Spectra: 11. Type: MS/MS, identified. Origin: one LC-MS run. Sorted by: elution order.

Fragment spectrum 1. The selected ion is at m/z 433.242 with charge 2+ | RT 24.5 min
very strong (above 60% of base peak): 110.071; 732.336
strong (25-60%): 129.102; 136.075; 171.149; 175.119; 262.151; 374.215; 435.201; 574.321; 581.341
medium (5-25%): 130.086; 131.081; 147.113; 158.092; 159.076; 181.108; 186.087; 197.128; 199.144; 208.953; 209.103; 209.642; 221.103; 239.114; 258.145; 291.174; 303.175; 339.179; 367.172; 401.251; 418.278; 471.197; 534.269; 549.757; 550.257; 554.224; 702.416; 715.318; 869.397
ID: YKANLEK [very likely]
Formula: C39H64N10O12
Peak annotations: {"129.102": "y1-18", "130.086": "y1-17", "136.075": "immonium Y", "147.113": "y1", "258.145": "y2-18", "574.321": "y5", "702.416": "y6"}

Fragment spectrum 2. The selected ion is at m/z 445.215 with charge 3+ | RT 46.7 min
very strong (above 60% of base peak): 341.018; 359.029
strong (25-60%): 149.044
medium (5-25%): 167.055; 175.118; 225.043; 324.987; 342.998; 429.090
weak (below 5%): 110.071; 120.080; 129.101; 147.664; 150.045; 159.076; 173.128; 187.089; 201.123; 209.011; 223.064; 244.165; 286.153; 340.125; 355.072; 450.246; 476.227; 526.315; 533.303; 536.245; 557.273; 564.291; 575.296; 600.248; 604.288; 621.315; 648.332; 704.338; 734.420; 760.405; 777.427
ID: LM[Oxidation]HSDLGNFQR [very likely]
Formula: C56H88N18O18S
Peak annotations: {"110.071": "immonium H", "120.080": "immonium F", "175.118": "y1", "286.153": "y2-17", "450.246": "y3", "536.245": "b5-64", "564.291": "y4", "600.248": "b5", "604.288": "y5-17", "621.315": "y5"}

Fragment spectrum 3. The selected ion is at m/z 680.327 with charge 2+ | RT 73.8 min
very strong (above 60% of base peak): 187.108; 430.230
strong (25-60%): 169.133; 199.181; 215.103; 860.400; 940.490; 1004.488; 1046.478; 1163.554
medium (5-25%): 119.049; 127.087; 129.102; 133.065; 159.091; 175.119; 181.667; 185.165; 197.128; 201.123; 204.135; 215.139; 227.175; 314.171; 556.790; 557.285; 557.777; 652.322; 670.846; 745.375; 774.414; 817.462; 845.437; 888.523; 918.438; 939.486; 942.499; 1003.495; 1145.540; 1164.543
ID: DVVWDSDIPEGK [near certain]
Formula: C60H90N14O22
Peak annotations: {"129.102": "y1-18", "159.091": "immonium W", "187.108": "a2", "204.135": "y2", "215.103": "b2", "314.171": "b3", "430.230": "y4", "745.375": "y7", "860.400": "y8", "1046.478": "y9", "1145.540": "y10"}

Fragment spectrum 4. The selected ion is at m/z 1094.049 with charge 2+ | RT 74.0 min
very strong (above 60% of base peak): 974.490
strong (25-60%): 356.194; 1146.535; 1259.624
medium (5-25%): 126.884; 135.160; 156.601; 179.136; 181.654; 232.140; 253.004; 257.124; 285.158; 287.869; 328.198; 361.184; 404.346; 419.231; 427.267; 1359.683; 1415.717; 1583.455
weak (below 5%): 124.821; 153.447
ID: GGVAAVSETGVLGDPTTATAAEGR [very likely]
Formula: C90H151N27O36
Peak annotations: {"232.140": "y2", "285.158": "b4", "328.198": "a5", "356.194": "b5", "361.184": "y3", "974.490": "y10", "1146.535": "y12", "1259.624": "y13", "1415.717": "y15"}

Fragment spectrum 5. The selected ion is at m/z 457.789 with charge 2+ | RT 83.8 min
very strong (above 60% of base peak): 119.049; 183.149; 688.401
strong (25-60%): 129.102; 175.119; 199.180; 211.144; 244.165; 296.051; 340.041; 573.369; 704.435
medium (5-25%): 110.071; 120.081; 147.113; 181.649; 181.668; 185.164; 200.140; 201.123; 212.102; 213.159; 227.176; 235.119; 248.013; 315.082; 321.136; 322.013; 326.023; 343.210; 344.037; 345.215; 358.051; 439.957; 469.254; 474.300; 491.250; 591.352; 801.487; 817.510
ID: LLDVSVLR [very likely] / PLIVFTPK [long shot]
Different peptides fit this precursor.
Formula: C41H75N11O12
Peak annotations, taking the likeliest candidate: {"175.119": "y1", "199.180": "a2", "227.176": "b2", "474.300": "y4", "573.369": "y5", "688.401": "y6", "801.487": "y7"}

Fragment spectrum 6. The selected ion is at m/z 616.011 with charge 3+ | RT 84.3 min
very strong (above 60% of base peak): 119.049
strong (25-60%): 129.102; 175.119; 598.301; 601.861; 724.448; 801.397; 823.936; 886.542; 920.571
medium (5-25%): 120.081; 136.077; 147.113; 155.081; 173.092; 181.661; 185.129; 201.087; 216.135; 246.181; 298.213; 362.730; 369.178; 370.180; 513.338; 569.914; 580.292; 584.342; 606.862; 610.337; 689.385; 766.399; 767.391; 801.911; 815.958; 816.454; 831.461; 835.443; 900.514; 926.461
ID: SKIEADPANPVHLVTVR [very likely]
Formula: C81H136N24O25
Peak annotations: {"175.119": "y1", "216.135": "b2", "362.730": "y6^2+", "601.861": "y11^2+", "610.337": "prec-17^3+", "724.448": "y6", "815.958": "y15^2+", "816.454": "y15^2+ isotope", "920.571": "y8", "926.461": "b9"}

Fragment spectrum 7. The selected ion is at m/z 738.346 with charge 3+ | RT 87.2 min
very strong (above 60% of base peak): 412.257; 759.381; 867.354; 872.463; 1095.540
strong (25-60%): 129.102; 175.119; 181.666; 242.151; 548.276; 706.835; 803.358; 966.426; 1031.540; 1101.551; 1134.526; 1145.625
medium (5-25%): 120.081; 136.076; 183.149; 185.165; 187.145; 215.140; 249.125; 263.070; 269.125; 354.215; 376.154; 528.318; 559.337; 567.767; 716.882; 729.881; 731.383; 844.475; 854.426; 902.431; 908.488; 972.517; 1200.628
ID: FRDGSPVIM[Oxidation]DLVSM[Oxidation]DNADAK [very likely]
Formula: C92H149N25O34S2
Peak annotations: {"120.081": "immonium F", "129.102": "y1-18", "376.154": "internal IM[Oxidation]D", "567.767": "b10^2+", "731.383": "a7", "759.381": "b7", "803.358": "y8-64", "844.475": "a8", "867.354": "y8", "872.463": "b8", "966.426": "y9", "1134.526": "b10"}

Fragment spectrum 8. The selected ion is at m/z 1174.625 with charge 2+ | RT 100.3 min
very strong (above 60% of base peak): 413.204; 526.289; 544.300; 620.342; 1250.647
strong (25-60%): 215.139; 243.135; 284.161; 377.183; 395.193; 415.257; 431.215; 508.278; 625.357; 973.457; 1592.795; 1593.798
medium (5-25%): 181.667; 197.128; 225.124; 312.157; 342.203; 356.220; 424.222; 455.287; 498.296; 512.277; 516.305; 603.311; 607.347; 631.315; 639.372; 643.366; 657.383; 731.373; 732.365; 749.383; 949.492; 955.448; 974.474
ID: EISTIIVPSGTPGFTVEPVYNK [very likely]
Formula: C108H170N24O34
Peak annotations: {"197.128": "internal VP", "215.139": "a2", "225.124": "b2-18", "243.135": "b2", "284.161": "internal VPS", "312.157": "b3-18", "377.183": "internal VYN", "413.204": "b4-18", "415.257": "internal ISTI", "424.222": "y3", "431.215": "b4", "516.305": "a5", "526.289": "b5-18", "544.300": "b5", "603.311": "y5-17", "620.342": "y5", "631.315": "internal PGFTVE", "639.372": "b6-18", "657.383": "b6", "731.373": "y6-18", "732.365": "y6-17", "749.383": "y6", "949.492": "y8", "1250.647": "y11", "1592.795": "y15", "1593.798": "y15 isotope"}

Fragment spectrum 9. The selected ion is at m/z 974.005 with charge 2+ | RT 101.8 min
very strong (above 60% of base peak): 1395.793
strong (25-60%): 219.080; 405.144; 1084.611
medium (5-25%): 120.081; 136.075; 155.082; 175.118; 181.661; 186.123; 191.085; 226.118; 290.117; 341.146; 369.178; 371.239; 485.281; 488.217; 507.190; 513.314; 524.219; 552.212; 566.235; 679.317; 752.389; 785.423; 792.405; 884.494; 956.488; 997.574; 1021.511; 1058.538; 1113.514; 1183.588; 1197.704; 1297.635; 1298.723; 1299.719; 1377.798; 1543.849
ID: M[Oxidation]AADFPTISLVNSVNPVR [near certain]
Formula: C85H139N23O27S
Peak annotations: {"120.081": "immonium F", "155.082": "b2-64", "175.118": "y1", "191.085": "a2", "219.080": "b2", "226.118": "b3-64", "290.117": "b3", "341.146": "b4-64", "371.239": "y3", "405.144": "b4", "485.281": "y4", "524.219": "a5", "552.212": "b5", "785.423": "y7", "884.494": "y8", "997.574": "y9", "1084.611": "y10", "1197.704": "y11", "1377.798": "y13-18", "1395.793": "y13"}

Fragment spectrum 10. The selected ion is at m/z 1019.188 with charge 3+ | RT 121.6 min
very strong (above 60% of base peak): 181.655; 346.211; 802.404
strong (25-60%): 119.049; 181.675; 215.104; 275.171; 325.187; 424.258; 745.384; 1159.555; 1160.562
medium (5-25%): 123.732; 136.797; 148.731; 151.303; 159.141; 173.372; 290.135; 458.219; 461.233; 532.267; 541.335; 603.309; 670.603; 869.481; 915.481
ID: LGATVVVNDVASALDASDVVDEIGAAAADAGAK [very likely]
Formula: C129H215N35O50
Peak annotations: {"215.104": "internal DV", "275.171": "y3", "325.187": "b4-18", "346.211": "y4", "424.258": "b5-18", "461.233": "y5", "532.267": "y6", "541.335": "b6", "603.309": "y7", "745.384": "y9", "802.404": "y10", "869.481": "b9", "915.481": "y11", "1159.555": "y13", "1160.562": "y13 isotope"}

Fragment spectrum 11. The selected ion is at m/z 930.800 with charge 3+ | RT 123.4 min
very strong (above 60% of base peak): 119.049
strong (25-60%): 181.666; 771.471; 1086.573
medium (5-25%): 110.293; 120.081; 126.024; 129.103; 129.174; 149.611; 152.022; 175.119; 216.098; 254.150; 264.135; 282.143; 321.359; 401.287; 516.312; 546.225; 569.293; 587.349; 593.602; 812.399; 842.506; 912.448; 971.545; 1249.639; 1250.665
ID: MDPTTPLTAADIVNTYDEAALADILR [very likely]
Formula: C121H196N30O43S
Peak annotations: {"175.119": "y1", "401.287": "y3", "516.312": "y4", "546.225": "b5", "569.293": "internal PLTAAD", "587.349": "y5", "771.471": "y7", "842.506": "y8", "971.545": "y9", "1086.573": "y10", "1249.639": "y11"}

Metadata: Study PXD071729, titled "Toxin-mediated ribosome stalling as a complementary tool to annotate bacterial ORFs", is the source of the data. The specimen is from Mycobacterium tuberculosis H37Rv. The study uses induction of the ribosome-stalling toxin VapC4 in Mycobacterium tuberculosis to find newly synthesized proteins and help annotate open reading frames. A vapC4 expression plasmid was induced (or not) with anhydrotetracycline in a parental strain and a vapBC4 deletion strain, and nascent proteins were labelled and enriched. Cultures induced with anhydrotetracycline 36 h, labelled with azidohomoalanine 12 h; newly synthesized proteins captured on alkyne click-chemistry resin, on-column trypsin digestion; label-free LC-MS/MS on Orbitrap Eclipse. The protease here was trypsin. Data acquired on Orbitrap Eclipse.